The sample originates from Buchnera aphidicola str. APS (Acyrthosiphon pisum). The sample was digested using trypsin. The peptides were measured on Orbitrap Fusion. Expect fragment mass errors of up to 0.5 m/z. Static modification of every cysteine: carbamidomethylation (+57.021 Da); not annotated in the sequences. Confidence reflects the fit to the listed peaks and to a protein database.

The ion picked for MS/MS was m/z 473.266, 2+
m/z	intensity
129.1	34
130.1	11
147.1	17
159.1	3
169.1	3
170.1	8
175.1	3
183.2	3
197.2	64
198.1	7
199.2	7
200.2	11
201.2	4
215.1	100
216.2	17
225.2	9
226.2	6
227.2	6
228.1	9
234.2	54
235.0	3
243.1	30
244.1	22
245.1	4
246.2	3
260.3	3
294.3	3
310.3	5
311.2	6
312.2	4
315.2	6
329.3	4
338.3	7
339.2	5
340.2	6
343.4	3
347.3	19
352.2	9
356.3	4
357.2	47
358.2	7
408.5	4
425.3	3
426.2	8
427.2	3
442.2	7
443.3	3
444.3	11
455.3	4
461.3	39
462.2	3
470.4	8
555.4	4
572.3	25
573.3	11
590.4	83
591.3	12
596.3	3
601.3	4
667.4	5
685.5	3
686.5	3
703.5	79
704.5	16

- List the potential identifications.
  EIIENISK
Posterior probability: 99%

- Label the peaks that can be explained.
  129.1 = y1-H2O+; 147.1 = y1+; 215.1 = a2+; 225.2 = b2-H2O+; 234.2 = y2+; 243.1 = b2+; 329.3 = y3-H2O+; 338.3 = b3-H2O+; 347.3 = y3+; 352.2 = y6++; 356.3 = b3+; 444.3 = y4-NH3+; 461.3 = y4+; 462.2 = y4+ M+1; 572.3 = y5-H2O+; 590.4 = y5+; 591.3 = y5+ M+1; 685.5 = y6-H2O+; 703.5 = y6+; 704.5 = y6+ M+1